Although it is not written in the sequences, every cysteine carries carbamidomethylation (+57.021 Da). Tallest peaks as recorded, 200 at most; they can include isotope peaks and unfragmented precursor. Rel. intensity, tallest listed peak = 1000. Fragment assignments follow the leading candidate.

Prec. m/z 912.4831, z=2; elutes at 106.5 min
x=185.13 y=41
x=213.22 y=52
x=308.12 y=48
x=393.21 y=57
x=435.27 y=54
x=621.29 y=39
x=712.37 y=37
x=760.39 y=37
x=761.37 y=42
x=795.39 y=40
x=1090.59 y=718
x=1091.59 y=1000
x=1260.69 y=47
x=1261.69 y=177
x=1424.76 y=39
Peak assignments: y(3) 435.27, y(7) 795.39, y(10) 1090.59, y(12) 1260.69, y(13)++ 712.37, b(2) 185.13, b(6) 621.29, internal-SYG 308.12
Best match: IAESYGIPVVSTGDIFR
Confidence in the match: fairly high, 90%
Mods: none | Elemental formula: C83H130N20O26 | Mass error: +2.8 ppm | Share of listed intensity explained: 42% | Bonds covered: 7 of 16 | Measured neutral mass: 1822.952 Da | Order not shown by the fragments: I1-A2, E3-S4, P8-V10, S11-D14, I15-R17

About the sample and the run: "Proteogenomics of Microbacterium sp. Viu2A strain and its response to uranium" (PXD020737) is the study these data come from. Species sampled: Microbacterium sp. Experimental condition: strain: Viu2A. Digested with trypsin. Note that the instrument was Q Exactive HF.